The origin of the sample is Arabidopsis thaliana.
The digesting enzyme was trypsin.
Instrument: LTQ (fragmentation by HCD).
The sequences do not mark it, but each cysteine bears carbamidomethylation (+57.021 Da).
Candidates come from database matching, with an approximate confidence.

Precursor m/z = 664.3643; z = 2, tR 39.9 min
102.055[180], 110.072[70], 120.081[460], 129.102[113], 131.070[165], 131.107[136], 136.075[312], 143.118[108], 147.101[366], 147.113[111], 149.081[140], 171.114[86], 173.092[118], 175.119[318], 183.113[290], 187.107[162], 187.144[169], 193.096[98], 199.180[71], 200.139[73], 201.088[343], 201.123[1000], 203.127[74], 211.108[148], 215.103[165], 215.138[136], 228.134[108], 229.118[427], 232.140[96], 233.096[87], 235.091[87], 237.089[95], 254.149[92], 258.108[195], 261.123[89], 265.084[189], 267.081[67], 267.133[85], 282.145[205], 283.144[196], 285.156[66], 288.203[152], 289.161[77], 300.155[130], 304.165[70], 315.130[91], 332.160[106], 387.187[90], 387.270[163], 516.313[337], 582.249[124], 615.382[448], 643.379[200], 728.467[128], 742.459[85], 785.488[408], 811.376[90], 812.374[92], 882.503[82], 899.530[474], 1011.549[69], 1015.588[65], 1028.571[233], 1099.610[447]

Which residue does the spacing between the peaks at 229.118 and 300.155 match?
Here the gap is 71.037, a match for alanine (A) with its residue mass of 71.037.

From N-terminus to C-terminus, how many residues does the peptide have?
It has 12 residues.

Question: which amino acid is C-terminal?
Arginine (R)

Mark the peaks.
  175.12 y1+ +R
  288.20 y2+ +L
  387.27 y3+ +V
  516.31 y4+ +E
  615.38 y5+ +V
  728.47 y6+ +L
  785.49 y7+ +G
  899.53 y8+ +N
  1028.57 y9+ +E
  1099.61 y10+ +A
  229.12 b2+ +EV
  300.16 b3+ +A
  882.50 y8-NH3+
  1011.55 y9-NH3+
  211.11 b2-H2O+
  282.15 b3-H2O+
  582.25 b6-H2O+
  102.06 a1+
  201.12 a2+
  143.12 int VA-CO
  171.11 int VA
  173.09 int AE-CO
  201.09 int AE
  285.16 int NGL
  315.13 int AEN

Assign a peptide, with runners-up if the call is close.
EVAENGLVEVLR, very strong, 99%

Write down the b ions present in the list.
b2 and b3.

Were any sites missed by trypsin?
The peptide contains none.

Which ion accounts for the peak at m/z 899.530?
The identity of the m/z 899.530 peak is y8+: the last 8 residues (NGLVEVLR), charge 1+.